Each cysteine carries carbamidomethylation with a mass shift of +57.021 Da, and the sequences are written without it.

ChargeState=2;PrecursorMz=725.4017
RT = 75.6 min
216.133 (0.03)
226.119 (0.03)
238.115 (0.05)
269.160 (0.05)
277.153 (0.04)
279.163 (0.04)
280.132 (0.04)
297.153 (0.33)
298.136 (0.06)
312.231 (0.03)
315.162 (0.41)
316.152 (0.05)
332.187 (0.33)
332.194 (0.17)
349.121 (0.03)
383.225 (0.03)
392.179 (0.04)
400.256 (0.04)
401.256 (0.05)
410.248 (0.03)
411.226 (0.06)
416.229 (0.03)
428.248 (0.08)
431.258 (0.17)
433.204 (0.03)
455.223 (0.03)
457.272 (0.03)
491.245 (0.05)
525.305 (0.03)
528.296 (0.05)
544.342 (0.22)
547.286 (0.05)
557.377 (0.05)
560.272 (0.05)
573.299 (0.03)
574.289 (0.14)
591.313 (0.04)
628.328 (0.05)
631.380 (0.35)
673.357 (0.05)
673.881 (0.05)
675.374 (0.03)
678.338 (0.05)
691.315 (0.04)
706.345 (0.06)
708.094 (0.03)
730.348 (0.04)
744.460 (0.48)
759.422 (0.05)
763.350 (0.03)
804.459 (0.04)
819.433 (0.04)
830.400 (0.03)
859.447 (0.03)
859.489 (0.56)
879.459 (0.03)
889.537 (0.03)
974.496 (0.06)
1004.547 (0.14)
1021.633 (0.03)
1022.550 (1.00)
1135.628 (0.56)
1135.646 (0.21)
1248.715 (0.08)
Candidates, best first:
1) NSLLYDLSLVNAK (very high)
Modified residues: none | Calculated mass: 1448.7875 Da | Error: +0.9 ppm | Explained intensity: 72% | Measured neutral mass: 1448.789 Da | Order not fixed by the main ion series: N1-S2, N11-K13
Interpreted peaks:
216.133 (0.03) ?
226.119 (0.03) ?
238.115 (0.05) ?
269.160 (0.05) ?
277.153 (0.04) int(LY)
279.163 (0.04) ?
280.132 (0.04) ?
297.153 (0.33) b(3)-H2O
298.136 (0.06) b(3)-NH3
312.231 (0.03) ?
315.162 (0.41) b(3)
316.152 (0.05) int(DLS)
332.187 (0.33) ?
332.194 (0.17) y(3)
349.121 (0.03) ?
383.225 (0.03) ?
392.179 (0.04) int(LYD)
400.256 (0.04) a(4)
401.256 (0.05) ?
410.248 (0.03) b(4)-H2O
411.226 (0.06) b(4)-NH3
416.229 (0.03) ?
428.248 (0.08) b(4)
431.258 (0.17) y(4)
433.204 (0.03) ?
455.223 (0.03) ?
457.272 (0.03) ?
491.245 (0.05) ?
525.305 (0.03) ?
528.296 (0.05) ?
544.342 (0.22) y(5)
547.286 (0.05) ?
557.377 (0.05) ?
560.272 (0.05) ?
573.299 (0.03) b(5)-H2O
574.289 (0.14) b(5)-NH3
591.313 (0.04) b(5)
628.328 (0.05) ?
631.380 (0.35) y(6)
673.357 (0.05) ?
673.881 (0.05) ?
675.374 (0.03) ?
678.338 (0.05) ?
691.315 (0.04) ?
706.345 (0.06) b(6)
708.094 (0.03) ?
730.348 (0.04) ?
744.460 (0.48) y(7)
759.422 (0.05) ?
763.350 (0.03) ?
804.459 (0.04) ?
819.433 (0.04) b(7)
830.400 (0.03) ?
859.447 (0.03) ?
859.489 (0.56) y(8)
879.459 (0.03) ?
889.537 (0.03) ?
974.496 (0.06) ?
1004.547 (0.14) y(9)-H2O
1021.633 (0.03) ?
1022.550 (1.00) y(9)
1135.628 (0.56) y(10)
1135.646 (0.21) ?
1248.715 (0.08) y(11)

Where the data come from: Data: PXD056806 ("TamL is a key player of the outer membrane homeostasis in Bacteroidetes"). The sample was taken from Flavobacterium johnsoniae. Experimental condition: medium: CYE medium. The digestion used trypsin. The measurements were made on timsTOF Pro.